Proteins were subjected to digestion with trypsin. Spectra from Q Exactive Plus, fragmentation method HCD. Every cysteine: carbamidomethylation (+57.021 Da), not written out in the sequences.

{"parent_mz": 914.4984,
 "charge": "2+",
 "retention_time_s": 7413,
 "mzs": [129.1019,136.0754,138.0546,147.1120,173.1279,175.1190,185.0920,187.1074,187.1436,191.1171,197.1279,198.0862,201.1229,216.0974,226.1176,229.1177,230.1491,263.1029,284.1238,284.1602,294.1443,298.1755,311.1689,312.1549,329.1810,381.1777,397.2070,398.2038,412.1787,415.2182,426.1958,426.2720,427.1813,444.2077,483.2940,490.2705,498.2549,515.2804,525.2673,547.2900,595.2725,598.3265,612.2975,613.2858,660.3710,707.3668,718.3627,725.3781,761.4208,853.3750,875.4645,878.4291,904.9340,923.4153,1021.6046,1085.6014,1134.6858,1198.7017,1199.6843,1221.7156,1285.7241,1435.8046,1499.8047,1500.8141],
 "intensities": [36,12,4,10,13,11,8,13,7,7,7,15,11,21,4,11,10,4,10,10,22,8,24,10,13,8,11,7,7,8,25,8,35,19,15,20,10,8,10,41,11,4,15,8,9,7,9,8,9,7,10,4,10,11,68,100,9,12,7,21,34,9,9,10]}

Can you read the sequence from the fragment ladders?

The precursor m/z of 914.4984 at charge 2+ translates to a neutral mass of 1826.982 Da.

Reading from the C-terminal end, the y series starts at water plus a proton (19.018):
y1 147.1120: +128.0942 = K
y2 294.1443: +147.0323 = M(+15.99)
y4 490.2705: +196.1262 = a gap consistent with P + V
y5 547.2900: +57.0195 = G
y6 660.3710: +113.0810 = L/I
y7 761.4208: +101.0498 = T
y8 875.4645: +114.0437 = N
y10 1085.6014: +210.1369 = a gap consistent with L/I + P
y11 1198.7017: +113.1003 = L/I
y12 1285.7241: +87.0224 = S
y14 1499.8047: +214.0806 = a gap consistent with D + V
From the last y ion to the whole peptide (MH+): 328.18 = a gap that this step does not resolve

b ladder, starting at 1.007 for a proton, read from the N-terminus:
b2 216.0974: +215.0901 = a gap consistent with N + T, or Q + S
b3 329.1810: +113.0836 = L/I
b4 444.2077: +115.0267 = D

The complement of y 1285.7241 lies 99.07 from b 444.2077: V

So far the sequence reads (215.0901 Da)LDVSL(210.1369 Da)NTLG(196.1262 Da)M[+15.9949]K, with masses in place of the unread parts. Read L as L or I.

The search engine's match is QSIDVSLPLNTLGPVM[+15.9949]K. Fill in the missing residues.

The gap of 215.0901 is QS, calculated 215.091.
The gap of 210.1369 is PL, calculated 210.137.
The gap of 196.1262 is PV, calculated 196.121.
Peptide mass: 1826.981 Da (calculated).

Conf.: 99%
What each peak is: 129.10 y1-H2O; 147.11 y1; 173.13 int. SI-CO; 187.11 int. VS; 197.13 int. PV; 198.09 b2-H2O; 201.12 int. SI; 216.10 b2; 229.12 int. ID; 230.15 y2-CH4SO; 294.14 y2; 298.18 int. SLP; 311.17 b3-H2O; 312.15 b3-NH3; 329.18 b3; 415.22 int. SIDV; 426.20 b4-H2O; 426.27 y4-CH4SO; 427.18 b4-NH3; 444.21 b4; 483.29 y5-CH4SO; 490.27 y4; 525.27 b5-H2O; 547.29 y5; 612.30 b6-H2O; 613.29 b6-NH3; 660.37 y6; 725.38 b7-H2O; 761.42 y7; 875.46 y8; 1021.60 y10-CH4SO; 1085.60 y10; 1134.69 y11-CH4SO; 1198.70 y11; 1221.72 y12-CH4SO; 1285.72 y12; 1435.80 b14; 1499.80 y14; 1500.81 y14+i